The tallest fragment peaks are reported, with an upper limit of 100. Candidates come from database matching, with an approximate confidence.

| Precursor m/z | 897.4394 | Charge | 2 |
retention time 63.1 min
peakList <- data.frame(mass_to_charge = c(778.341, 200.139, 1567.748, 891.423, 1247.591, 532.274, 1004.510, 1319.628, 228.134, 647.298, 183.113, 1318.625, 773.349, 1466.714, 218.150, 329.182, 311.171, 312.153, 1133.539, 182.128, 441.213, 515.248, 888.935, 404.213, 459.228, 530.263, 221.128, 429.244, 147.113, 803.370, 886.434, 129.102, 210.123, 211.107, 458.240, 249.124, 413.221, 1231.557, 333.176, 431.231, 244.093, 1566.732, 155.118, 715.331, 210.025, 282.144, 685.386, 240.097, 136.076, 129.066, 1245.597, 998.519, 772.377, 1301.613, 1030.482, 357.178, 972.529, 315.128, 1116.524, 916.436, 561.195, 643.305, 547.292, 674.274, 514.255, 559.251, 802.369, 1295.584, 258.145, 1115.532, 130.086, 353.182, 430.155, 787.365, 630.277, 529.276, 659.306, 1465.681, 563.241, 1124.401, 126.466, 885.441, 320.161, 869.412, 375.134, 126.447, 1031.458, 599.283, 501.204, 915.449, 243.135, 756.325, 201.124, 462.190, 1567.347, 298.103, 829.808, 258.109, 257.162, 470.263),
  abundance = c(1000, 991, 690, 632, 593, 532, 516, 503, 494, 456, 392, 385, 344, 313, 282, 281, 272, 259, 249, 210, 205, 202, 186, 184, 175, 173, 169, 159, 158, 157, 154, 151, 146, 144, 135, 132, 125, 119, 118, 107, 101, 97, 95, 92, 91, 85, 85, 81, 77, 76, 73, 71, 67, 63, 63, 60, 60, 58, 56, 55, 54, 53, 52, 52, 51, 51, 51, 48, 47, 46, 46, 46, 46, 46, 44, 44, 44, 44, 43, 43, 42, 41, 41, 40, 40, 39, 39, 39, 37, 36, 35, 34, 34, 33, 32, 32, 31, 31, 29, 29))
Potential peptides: {"QVTFANELIMDQADAK": "99%"}
Formula: C77H124N20O27S | Theoretical neutral mass: 1792.8665 Da | Cleavages seen: 14 of 15 | Protein: glutamate--tRNA ligase (SMACR_05130, A0A8S8ZMM9) | Location: 458-473 | Protein's organism: Sordaria macrospora | Neutral mass: 1792.864 Da
Labelled peaks: 129.102 y1-H2O, 130.086 y1-NH3, 147.113 y1, 200.139 a2, 201.124 y2-NH3, 210.123 b2-H2O, 211.107 b2-NH3, 218.150 y2, 221.128 internal TF-CO, 228.134 b2, 243.135 internal EL, 244.093 internal NE, 249.124 internal TF, 258.109 internal ADA, 311.171 b3-H2O, 312.153 b3-NH3, 315.128 internal ANE, 320.161 internal TFA, 329.182 b3, 333.176 y3, 357.178 internal NEL, 375.134 internal MDQ, 404.213 y4, 430.155 internal DQAD, 458.240 b4-H2O, 459.228 b4-NH3, 470.263 internal NELI, 514.255 y5-H2O, 515.248 y5-NH3, 529.276 b5-H2O, 530.263 b5-NH3, 532.274 y5, 547.292 b5, 630.277 y6-NH3, 647.298 y6, 773.349 b7-NH3, 778.341 y7, 885.441 b8-H2O, 886.434 b8-NH3, 888.935 p-NH3 2+, 891.423 y8, 998.519 b9-H2O, 1004.510 y9, 1115.532 y10-H2O, 1116.524 y10-NH3, 1133.539 y10, 1245.597 b11-NH3, 1247.591 y11, 1301.613 y12-NH3, 1318.625 y12, 1319.628 y12 isotope, 1465.681 y13, 1566.732 y14
Looks chimeric with: GDSNVKGTVIFEQESESAPTTITYDISGNDPNAK [z=4] - 429.244 y4, 802.369 y8, 915.449 y9, 1030.482 y10

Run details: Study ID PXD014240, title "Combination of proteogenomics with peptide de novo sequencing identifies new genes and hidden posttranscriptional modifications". Organism(s): Sordaria macrospora. Sample details: strain: R19027 (wild type); genotype: wild type; genome: PRJNA391581; material: mycelium; time: 7 days; medium: BMM liquid medium; method: trypsin digestion, pH 8. For digestion, trypsin was used.